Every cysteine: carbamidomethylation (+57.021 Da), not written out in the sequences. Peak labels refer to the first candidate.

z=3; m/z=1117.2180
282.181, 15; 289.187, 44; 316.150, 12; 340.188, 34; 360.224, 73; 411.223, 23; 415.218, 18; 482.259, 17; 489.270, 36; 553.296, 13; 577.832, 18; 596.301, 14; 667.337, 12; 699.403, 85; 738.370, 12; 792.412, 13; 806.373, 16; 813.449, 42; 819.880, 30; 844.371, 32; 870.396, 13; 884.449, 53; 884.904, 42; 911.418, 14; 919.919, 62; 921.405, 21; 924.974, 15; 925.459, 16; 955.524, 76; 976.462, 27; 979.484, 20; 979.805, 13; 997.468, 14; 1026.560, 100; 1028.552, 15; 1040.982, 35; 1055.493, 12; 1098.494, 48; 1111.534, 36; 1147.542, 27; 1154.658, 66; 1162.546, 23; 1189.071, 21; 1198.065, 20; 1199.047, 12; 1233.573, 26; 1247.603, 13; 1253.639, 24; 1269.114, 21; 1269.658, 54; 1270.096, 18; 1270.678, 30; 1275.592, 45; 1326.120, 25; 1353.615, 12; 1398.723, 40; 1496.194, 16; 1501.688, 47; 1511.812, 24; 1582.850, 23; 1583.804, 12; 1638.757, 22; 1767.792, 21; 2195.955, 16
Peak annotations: [(282.181, "b3-H2O"), (289.187, "y3"), (316.150, "SLD internal"), (340.188, "PLE internal"), (360.224, "y4"), (411.223, "PLEA internal"), (415.218, "b4"), (482.259, "PLEAA internal"), (489.270, "y5"), (553.296, "PLEAAA internal"), (577.832, "y12(2+)"), (699.403, "y7"), (813.449, "y8"), (819.880, "b14(2+)"), (844.371, "b8"), (911.418, "b16-NH3(2+)"), (919.919, "b16(2+)"), (924.974, "y18(2+)"), (955.524, "y10"), (976.462, "b17(2+)"), (1026.560, "y11"), (1040.982, "b18(2+)"), (1098.494, "b19(2+)"), (1111.534, "p-NH3(3+)"), (1147.542, "b10"), (1154.658, "y12"), (1162.546, "b20(2+)"), (1189.071, "b21-H2O(2+)"), (1198.065, "b21(2+)"), (1233.573, "b22(2+)"), (1247.603, "a11"), (1253.639, "y23(2+)"), (1269.114, "b23(2+)"), (1275.592, "b11"), (1326.120, "b24(2+)"), (1398.723, "y14"), (1501.688, "b13"), (1511.812, "y15"), (1582.850, "y16"), (1638.757, "b14"), (1767.792, "b15")]
Peptide call: VSLDENADFRQPEHEALEDKAAANPLEAAAK (high, 99%)
Monoisotopic mass: 3348.6222 Da
Precursor error: +3.0 ppm
Explained intensity: 75%
Protein: Succinate--CoA ligase [ADP-forming] subunit beta (sucC, A0ABY6IA98)
Protein positions: 209-239
Measured neutral mass: 3348.632 Da

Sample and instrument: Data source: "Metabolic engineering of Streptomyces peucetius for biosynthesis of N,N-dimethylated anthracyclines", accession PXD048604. The sample was taken from Streptomyces peucetius subsp. caesius. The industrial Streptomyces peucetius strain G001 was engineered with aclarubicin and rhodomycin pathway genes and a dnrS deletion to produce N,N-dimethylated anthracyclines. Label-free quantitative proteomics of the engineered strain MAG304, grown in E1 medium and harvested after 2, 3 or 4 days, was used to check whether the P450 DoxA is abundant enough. Digestion of the proteins employed trypsin. The instrument in this experiment was Q Exactive HF; ions were fragmented by HCD.